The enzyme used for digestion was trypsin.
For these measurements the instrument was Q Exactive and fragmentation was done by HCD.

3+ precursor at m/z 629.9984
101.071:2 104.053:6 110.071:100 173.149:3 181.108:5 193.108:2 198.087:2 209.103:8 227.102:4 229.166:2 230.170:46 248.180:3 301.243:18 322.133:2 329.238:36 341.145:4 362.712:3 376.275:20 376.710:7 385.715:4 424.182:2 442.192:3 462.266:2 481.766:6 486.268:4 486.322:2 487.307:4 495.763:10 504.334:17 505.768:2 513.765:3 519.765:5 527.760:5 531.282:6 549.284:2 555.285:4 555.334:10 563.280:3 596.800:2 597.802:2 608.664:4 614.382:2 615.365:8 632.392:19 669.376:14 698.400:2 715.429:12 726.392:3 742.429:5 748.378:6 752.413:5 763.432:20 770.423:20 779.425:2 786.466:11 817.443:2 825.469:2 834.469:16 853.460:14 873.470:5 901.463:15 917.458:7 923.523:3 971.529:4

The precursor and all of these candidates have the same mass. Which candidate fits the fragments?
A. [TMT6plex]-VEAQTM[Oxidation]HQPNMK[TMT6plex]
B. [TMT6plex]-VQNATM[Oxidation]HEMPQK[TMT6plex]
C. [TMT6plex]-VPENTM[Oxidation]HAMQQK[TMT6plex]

C - [TMT6plex]-VPENTM[Oxidation]HAMQQK[TMT6plex].

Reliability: 0.99
Labelled peaks: Q immonium (101.071), M immonium (104.053), H immonium (110.071), int HA-CO (181.108), int HA (209.103), int PE (227.102), whole tag (230.170), a1 (301.243), b1 (329.238), int PEN (341.145), y1 (376.275), int PENT (442.192), y6²⁺ (486.268), y2-H2O (486.322), y2-NH3 (487.307), y2 (504.334), b7²⁺ (527.760), b3 (555.334), b8²⁺ (563.280), p-CH4SO³⁺ (608.664), y3-H2O (614.382), y3-NH3 (615.365), y3 (632.392), b4 (669.376), a5 (742.429), b5-H2O (752.413), y4 (763.432), b5 (770.423), y5-NH3 (817.443), y5 (834.469), b6-CH4SO (853.460), b6 (917.458), y6 (971.529)